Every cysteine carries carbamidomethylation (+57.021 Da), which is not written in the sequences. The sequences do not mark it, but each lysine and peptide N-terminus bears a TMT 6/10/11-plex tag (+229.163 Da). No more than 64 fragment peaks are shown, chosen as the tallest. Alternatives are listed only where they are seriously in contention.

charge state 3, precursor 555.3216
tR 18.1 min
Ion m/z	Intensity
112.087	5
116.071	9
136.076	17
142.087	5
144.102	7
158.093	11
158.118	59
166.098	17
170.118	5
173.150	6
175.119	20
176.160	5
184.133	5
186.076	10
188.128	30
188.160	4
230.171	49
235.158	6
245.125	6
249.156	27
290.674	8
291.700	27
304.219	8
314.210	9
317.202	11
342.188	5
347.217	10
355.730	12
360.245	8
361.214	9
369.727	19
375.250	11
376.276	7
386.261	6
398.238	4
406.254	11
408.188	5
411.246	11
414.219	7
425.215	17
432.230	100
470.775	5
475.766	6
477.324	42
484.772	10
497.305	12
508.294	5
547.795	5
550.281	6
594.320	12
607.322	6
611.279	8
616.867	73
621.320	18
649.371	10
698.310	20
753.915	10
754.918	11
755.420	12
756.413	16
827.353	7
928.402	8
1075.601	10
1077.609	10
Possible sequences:
* SDPKEGDTK, probable
Chemical formula: C63[13C]12H125N14[15N]3O24 | Cleavages seen: 5 of 8 | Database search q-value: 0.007 | Order not fixed by the main ion series: P3-E5, G6-D7
Annotation:
ion	m/z
b2	432.230
y7²⁺	616.867
tag ion	230.171
y2	477.324
int. PKEGD	756.413
b7²⁺	594.320
b1	317.202
y4	649.371
y1	376.276
b2-H2O	414.219
b5²⁺	508.294

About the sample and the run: Source species: Mus musculus. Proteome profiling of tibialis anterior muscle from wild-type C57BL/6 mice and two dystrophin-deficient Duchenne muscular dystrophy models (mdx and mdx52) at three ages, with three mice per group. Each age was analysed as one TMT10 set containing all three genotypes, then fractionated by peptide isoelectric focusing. Experimental condition: strain: C57BL/6 background; material: tibialis anterior muscle; health: mixed: healthy and Duchenne muscular dystrophy models; time: 16 weeks of age; multiplexed genotypes: wild type, mdx, mdx52 (3 mice each); fraction: IEF fraction 52. Protease for the digest: trypsin. Acquisition details: instrument Q Exactive, fragmentation HCD.